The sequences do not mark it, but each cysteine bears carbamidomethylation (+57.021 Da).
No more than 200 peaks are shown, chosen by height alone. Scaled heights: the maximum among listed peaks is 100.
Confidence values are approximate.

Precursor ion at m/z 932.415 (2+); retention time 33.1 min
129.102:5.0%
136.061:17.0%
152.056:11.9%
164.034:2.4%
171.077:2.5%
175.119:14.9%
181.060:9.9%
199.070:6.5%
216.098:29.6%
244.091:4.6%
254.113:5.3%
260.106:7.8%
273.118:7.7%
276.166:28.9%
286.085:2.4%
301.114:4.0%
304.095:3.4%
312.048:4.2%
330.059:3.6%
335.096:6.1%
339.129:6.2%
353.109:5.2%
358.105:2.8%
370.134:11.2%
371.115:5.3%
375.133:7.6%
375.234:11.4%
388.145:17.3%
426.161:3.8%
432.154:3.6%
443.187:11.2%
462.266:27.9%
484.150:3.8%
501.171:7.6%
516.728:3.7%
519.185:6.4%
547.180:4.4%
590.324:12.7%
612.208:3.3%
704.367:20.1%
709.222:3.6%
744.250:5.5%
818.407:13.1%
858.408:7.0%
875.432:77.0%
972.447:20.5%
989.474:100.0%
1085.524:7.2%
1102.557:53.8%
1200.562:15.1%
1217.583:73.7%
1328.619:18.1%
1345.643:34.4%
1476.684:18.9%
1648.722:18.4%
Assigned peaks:
175.119 y1
199.070 b2-NH3
216.098 b2
244.091 int(QD)
260.106 int(MQ)
273.118 b3
276.166 y2
301.114 int(QGD)
304.095 int(GDM)
370.134 b4-H2O
371.115 b4-NH3
375.133 int(DMQ)
375.234 y3
388.145 b4
432.154 int(QGDM)
462.266 y4
501.171 b5-H2O
519.185 b5
590.324 y5
704.367 y6
818.407 y7
858.408 y8-NH3
875.432 y8
972.447 y9-NH3
989.474 y9
1085.524 y10-NH3
1102.557 y10
1200.562 y11-NH3
1217.583 y11
1328.619 y12-NH3
1345.643 y12
1476.684 y13
1648.722 y15
Sequence: SQGDMQDLNGNNQSVTR
ID confidence: very high, 99%
PTMs: none; Intensity explained: 85%; Species: Homo sapiens; Order taken from the database: S1-Q2

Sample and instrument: The sample was prepared from Homo sapiens. Proteomic and phosphoproteomic profiling of a panel of AML, esophageal and hepatocellular carcinoma cell lines, each grown in three independent cultures, to train a machine learning model that ranks anti-cancer drugs by efficacy. Runs are basal profiles without drug treatment. The sample: material: cancer cell line. Digestion of the proteins employed trypsin. The measurements were made on Q Exactive Plus.